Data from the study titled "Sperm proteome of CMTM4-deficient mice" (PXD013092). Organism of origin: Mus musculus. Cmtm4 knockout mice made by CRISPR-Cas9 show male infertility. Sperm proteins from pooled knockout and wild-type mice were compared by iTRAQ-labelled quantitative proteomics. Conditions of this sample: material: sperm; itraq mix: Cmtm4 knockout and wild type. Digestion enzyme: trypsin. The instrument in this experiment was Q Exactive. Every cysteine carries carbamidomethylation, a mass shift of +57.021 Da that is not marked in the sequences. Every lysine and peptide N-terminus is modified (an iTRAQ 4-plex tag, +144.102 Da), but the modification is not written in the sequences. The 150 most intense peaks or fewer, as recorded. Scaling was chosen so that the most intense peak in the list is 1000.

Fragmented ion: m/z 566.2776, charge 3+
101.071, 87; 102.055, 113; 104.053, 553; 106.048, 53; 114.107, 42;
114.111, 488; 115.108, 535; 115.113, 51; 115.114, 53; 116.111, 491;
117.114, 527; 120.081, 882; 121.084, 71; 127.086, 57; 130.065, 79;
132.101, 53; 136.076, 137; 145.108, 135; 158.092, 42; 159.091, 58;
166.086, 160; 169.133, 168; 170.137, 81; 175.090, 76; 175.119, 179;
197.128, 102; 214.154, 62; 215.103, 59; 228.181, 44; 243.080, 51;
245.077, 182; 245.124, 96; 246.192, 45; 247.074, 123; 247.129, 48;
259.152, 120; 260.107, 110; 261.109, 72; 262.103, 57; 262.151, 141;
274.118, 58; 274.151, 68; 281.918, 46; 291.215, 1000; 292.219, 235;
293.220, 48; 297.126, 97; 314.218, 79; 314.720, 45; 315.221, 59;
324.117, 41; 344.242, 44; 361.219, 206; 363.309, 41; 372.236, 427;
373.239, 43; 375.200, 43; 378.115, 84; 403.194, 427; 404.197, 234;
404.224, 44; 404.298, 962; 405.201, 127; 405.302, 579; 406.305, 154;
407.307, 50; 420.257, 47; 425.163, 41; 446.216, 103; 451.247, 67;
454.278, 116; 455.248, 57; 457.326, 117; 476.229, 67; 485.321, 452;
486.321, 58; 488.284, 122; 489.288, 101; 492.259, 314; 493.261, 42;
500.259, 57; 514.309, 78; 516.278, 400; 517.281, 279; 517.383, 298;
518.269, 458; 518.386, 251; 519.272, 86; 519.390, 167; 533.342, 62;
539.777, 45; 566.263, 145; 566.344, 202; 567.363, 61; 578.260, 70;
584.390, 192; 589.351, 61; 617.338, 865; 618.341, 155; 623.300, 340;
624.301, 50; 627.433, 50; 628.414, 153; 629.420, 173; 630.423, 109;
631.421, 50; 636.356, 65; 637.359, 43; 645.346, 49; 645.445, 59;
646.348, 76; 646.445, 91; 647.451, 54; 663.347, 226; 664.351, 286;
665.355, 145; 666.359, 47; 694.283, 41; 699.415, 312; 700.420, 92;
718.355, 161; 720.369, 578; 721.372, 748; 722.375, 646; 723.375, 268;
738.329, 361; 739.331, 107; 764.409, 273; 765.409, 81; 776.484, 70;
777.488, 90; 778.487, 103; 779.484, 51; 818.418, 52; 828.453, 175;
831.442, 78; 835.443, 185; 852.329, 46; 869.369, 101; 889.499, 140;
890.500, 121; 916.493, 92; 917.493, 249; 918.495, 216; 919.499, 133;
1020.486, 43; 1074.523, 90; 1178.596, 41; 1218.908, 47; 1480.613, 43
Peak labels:
175.119	y1+
262.151	y2+
361.219	y3+
492.259	y4+
623.300	y5+
738.329	y6+
869.369	y7+
259.152	b1+
372.236	b2+
485.321	b3+
584.390	b4+
699.415	b5+
828.453	b6+
1074.523	b8+
158.092	y1-NH3+
245.124	y2-NH3+
344.242	a2+
457.326	a3+
378.115	internal-MDM
102.055	E immonium
104.053	M immonium
145.108	intact tag
114.107	tag reporter
114.111	tag reporter
115.108	tag reporter
115.113	tag reporter
115.114	tag reporter
116.111	tag reporter
117.114	tag reporter
373.239	b2+ 13C
486.321	b3+ 13C
493.261	y4+ 13C
624.301	y5+ 13C
700.420	b5+ 13C
739.331	y6+ 13C
Putative peptide: NILVDEMDMMVSR
Confidence: near certain
Mods: only the fixed ones
Calculated monoisotopic mass: 1695.8116 Da
Error: -0.4 ppm
Share of listed intensity explained: 28%
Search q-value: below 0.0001